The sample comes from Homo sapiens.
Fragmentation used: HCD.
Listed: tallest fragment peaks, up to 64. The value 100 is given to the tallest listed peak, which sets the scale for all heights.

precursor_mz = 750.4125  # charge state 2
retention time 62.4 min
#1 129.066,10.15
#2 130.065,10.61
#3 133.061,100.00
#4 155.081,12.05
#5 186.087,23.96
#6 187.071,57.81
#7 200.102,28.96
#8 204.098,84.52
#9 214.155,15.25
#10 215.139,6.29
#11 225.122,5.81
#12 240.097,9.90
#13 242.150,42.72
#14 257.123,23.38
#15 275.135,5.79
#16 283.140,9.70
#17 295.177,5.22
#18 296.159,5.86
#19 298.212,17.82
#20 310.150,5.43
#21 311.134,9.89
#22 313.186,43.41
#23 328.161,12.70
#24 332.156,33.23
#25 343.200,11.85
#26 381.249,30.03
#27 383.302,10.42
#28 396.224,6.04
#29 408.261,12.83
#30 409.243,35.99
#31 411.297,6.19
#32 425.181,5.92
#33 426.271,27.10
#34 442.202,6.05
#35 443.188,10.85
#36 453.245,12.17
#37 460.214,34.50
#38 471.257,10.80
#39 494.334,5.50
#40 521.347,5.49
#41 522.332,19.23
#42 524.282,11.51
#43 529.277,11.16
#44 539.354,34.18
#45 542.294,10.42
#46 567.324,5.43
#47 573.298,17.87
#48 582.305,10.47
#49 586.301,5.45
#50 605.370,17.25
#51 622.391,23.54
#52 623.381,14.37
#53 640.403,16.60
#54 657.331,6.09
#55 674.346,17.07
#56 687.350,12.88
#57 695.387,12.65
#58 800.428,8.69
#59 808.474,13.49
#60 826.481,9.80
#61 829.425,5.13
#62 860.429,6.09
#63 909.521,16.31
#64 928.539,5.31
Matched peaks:
* 129.066 = internal GA
* 133.061 = y1+
* 186.087 = y2-H2O+
* 187.071 = y2-NH3+
* 200.102 = internal GAA
* 204.098 = y2+
* 214.155 = a2+
* 215.139 = internal LT
* 225.122 = b2-NH3+
* 242.150 = b2+
* 257.123 = y3-H2O+
* 275.135 = y3+
* 295.177 = b3-H2O+
* 296.159 = b3-NH3+
* 298.212 = internal LAL
* 313.186 = b3+
* 328.161 = internal QGAA
* 332.156 = y4+
* 343.200 = internal TLQ
* 408.261 = b4-H2O+
* 409.243 = b4-NH3+
* 411.297 = internal LALL
* 426.271 = b4+
* 443.188 = y5-NH3+
* 460.214 = y5+
* 521.347 = b5-H2O+
* 522.332 = b5-NH3+
* 529.277 = internal WTLQ
* 539.354 = b5+
* 573.298 = y6+
* 622.391 = b6-H2O+
* 623.381 = b6-NH3+
* 640.403 = b6+
* 674.346 = y7+
* 808.474 = b7-H2O+
* 826.481 = b7+
* 860.429 = y8+
* 909.521 = b8-H2O+
Call: QLALLTWTLQGAAN
Certainty: 99%
PTMs: none; Elemental formula: C68H110N18O20; Matched intensity: 77%; Bond coverage: 12 of 13; Species: Homo sapiens; Residues whose order the peaks leave open: Q1-L2